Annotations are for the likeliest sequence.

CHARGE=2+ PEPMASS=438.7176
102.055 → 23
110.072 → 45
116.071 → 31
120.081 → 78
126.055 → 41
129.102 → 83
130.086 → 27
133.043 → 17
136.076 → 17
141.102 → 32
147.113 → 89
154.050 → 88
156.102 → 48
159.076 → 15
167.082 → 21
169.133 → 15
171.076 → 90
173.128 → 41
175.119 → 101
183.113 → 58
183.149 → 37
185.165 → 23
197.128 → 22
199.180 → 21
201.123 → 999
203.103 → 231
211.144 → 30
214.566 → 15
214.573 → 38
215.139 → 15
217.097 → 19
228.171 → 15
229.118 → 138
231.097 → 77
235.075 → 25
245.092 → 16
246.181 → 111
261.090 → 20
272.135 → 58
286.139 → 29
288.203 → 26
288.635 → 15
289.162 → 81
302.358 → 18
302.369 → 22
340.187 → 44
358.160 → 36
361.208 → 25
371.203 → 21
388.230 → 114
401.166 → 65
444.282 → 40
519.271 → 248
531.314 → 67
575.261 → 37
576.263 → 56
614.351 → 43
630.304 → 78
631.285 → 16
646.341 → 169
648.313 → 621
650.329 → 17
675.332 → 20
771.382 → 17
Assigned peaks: 175.119 y1; 289.162 y2; 388.230 y3; 519.271 y4; 648.313 y5; 229.118 b2; 358.160 b3; 272.135 y2-NH3; 371.203 y3-NH3; 630.304 y5-H2O; 631.285 y5-NH3; 201.123 a2; 261.090 internal EM; 102.055 E immonium
Putative peptide: DIEMVNR [0.98]
Modified residues: none
Elemental formula: C35H61N11O13S
Share of listed intensity explained: 53%
Cleavages seen: 5 of 6
Measured neutral mass: 875.421 Da

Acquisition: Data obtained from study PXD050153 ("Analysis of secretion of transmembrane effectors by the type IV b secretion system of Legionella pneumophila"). Biological source: Legionella pneumophila. The enzyme used for digestion was trypsin. The instrument was Q Exactive, and the fragmentation method was HCD.